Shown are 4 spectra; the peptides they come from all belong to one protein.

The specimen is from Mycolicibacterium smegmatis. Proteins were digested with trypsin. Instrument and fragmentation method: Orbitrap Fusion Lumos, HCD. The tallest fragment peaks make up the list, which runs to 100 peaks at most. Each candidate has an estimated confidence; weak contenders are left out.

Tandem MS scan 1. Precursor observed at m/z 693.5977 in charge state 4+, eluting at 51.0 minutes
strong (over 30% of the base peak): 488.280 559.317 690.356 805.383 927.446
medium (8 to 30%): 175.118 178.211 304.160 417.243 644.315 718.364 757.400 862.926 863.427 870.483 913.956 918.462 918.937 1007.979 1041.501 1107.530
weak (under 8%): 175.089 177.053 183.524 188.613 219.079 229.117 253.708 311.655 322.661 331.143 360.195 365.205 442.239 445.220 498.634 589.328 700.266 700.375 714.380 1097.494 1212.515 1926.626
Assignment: AMKNQAILGNIGHFDNEIDMAALER (very high)
Fragment assignments: 175.09 (a2+); 175.12 (y1+); 229.12 (internal ID); 304.16 (y2+); 322.66 (b6++); 417.24 (y3+); 442.24 (internal KNQA); 445.22 (b4+); 488.28 (y4+); 559.32 (y5+); 644.32 (b6+); 690.36 (y6+); 757.40 (b7+); 805.38 (y7+); 862.93 (b16++); 863.43 (b16++ isotope); 870.48 (b8+); 918.46 (y8+); 918.94 (b17-NH3++); 927.45 (b17++); 1007.98 (y18++); 1041.50 (b19++)

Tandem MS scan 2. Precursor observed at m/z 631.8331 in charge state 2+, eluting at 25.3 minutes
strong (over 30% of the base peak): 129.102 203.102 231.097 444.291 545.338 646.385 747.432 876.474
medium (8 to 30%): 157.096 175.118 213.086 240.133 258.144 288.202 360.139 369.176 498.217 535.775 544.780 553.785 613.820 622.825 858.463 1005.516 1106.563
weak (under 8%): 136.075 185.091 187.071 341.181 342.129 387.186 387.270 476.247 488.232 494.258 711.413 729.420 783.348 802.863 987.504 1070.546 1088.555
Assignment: GVTEETTTGVLR (very high)
Fragment assignments: 129.10 (a2+); 157.10 (b2+); 175.12 (y1+); 185.09 (internal TT-H2O); 203.10 (internal TT); 213.09 (internal TE-H2O); 231.10 (internal TE); 240.13 (b3-H2O+); 258.14 (b3+); 288.20 (y2+); 342.13 (internal TEE-H2O); 360.14 (internal TEE); 369.18 (b4-H2O+); 387.19 (b4+); 387.27 (y3+); 444.29 (y4+); 494.26 (y9-H2O++); 498.22 (b5-H2O+); 544.78 (y10-H2O++); 545.34 (y5+); 553.79 (y10++); 622.83 (parent-H2O++); 646.39 (y6+); 729.42 (y7-H2O+); 747.43 (y7+); 858.46 (y8-H2O+); 876.47 (y8+); 987.50 (y9-H2O+); 1005.52 (y9+); 1106.56 (y10+)

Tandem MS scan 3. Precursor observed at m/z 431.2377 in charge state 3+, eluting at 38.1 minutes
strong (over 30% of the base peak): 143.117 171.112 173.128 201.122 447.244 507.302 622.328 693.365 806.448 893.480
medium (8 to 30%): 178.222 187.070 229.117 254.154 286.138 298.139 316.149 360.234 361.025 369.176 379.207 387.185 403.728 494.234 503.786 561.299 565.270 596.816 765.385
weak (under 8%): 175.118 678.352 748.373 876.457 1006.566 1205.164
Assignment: VADLSLADFGRK (very high)
Fragment assignments: 143.12 (a2+); 171.11 (b2+); 173.13 (internal LS-CO); 187.07 (internal AD); 201.12 (internal LS); 229.12 (internal DL); 254.15 (y4++); 286.14 (b3+); 298.14 (internal DLS-H2O); 316.15 (internal DLS); 360.23 (y3+); 387.19 (internal ADLS); 403.73 (y7++); 447.24 (y8++); 503.79 (y9++); 507.30 (y4+); 561.30 (y10++); 596.82 (y11++); 622.33 (y5+); 693.37 (y6+); 806.45 (y7+); 876.46 (y8-NH3+); 893.48 (y8+); 1006.57 (y9+)

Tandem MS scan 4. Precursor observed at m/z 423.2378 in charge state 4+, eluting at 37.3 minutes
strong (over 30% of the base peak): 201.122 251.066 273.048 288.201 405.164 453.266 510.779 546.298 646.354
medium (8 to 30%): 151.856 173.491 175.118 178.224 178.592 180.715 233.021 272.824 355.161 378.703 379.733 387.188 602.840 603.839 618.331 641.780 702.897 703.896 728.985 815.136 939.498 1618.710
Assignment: VADLSLADFGRKEIR (very high)
Fragment assignments: 175.12 (y1+); 201.12 (internal LS); 288.20 (y2+); 379.73 (y6++); 387.19 (internal ADLS); 453.27 (y7++); 510.78 (y8++); 546.30 (y9++); 602.84 (y10++); 646.35 (y11++); 702.90 (y12++)

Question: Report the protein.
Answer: Adenosylhomocysteinase (ahcY, A4ZHR8).

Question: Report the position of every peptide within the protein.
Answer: VADLSLADFGRK (16-27), VADLSLADFGRKEIR (16-30), GVTEETTTGVLR (205-216), AMKNQAILGNIGHFDNEIDMAALER (342-366).

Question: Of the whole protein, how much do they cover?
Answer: 52 of its 485 residues (11%).